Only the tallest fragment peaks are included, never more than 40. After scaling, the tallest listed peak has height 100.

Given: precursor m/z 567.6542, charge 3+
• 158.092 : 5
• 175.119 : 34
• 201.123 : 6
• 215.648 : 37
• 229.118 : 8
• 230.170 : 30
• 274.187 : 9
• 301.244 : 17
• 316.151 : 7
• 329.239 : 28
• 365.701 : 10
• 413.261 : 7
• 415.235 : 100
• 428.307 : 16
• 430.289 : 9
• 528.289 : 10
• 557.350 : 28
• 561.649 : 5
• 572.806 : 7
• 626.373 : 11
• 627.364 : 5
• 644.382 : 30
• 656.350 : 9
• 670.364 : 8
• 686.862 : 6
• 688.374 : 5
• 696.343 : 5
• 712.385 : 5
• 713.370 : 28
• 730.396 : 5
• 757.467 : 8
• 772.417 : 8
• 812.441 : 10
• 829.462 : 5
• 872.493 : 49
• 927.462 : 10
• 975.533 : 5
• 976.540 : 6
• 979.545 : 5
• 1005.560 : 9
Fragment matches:
158.092,y1-NH3
175.119,y1
201.123,internal-SL
215.648,y3++
229.118,internal-VE
230.170,cleaved tag
274.187,y2
301.244,a1
316.151,internal-VES
329.239,b1
365.701,y6++
413.261,y3-NH3
415.235,y7++
428.307,b2
430.289,y3
528.289,y4-NH3
557.350,b3
561.649,parent-H2O+++
572.806,y10++
626.373,b4-H2O
644.382,b4
656.350,y5-NH3
686.862,y12++
712.385,y6-H2O
713.370,y6-NH3
730.396,y6
757.467,b5
812.441,y7-NH3
829.462,y7
872.493,b6
927.462,y8-NH3
Peptide call: (+229.16)-VVESLDVGQDRVR - very high, 99%
Calculated monoisotopic mass: 1699.9420 Da
Error: -0.7 ppm
Share of listed intensity explained: 90%
Bonds covered: 10 of 12
Protein match: Collagen alpha-3(VI) chain (COL6A3, P12111)
Position in protein: 1054-1066
Protein's organism: Homo sapiens
Observed mass: 1699.941 Da

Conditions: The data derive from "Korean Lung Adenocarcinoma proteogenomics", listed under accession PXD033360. This one is from Homo sapiens. Recorded for this sample: material: lung tissue; clinical group: never-smoker lung adenocarcinoma without EGFR or ALK alteration; extract: tryptic peptides, high-pH reversed-phase fraction, global proteome; fraction: 8. The peptides come from proteins digested with trypsin. Fragmentation: HCD; instrument: Q Exactive.